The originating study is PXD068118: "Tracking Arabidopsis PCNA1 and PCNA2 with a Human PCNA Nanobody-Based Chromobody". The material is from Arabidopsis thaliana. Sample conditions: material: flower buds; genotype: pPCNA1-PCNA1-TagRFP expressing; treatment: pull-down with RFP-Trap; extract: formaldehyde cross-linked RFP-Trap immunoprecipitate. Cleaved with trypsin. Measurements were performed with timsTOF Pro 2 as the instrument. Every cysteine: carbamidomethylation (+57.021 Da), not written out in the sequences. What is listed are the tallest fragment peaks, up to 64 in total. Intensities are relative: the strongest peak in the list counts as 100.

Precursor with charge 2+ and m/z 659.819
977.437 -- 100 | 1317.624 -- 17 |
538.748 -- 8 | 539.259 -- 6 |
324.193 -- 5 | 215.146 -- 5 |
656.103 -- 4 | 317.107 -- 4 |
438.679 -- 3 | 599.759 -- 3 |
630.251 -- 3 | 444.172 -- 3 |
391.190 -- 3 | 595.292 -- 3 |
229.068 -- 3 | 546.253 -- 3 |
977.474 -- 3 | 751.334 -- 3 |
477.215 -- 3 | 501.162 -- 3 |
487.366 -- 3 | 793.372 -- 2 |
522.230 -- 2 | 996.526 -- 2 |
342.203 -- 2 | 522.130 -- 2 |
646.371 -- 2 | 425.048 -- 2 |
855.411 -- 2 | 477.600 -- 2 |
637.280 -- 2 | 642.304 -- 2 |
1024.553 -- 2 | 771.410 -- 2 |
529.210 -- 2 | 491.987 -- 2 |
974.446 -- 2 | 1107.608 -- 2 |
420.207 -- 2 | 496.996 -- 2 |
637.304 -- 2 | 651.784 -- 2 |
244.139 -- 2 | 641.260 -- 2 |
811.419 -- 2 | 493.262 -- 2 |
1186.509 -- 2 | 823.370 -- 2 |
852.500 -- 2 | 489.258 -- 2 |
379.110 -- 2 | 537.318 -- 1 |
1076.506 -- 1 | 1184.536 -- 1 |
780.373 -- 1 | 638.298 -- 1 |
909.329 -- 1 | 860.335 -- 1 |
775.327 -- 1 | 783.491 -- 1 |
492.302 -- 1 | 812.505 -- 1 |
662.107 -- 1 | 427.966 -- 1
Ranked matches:
- EIVPEN[Deamidated]PNSYR: 0.80
- EIVPENPN[Deamidated]SYR: 0.05
- other: 0.15
Measured neutral mass: 1317.623 Da
Annotated peaks for the first candidate:
324.193: b_3-H2O
342.203: b_3
522.230: y_4-NH3
538.748: y_9 2+
539.259: y_4
595.292: y_10 2+
751.334: y_6
780.373: b_7
977.437: y_8
1076.506: y_9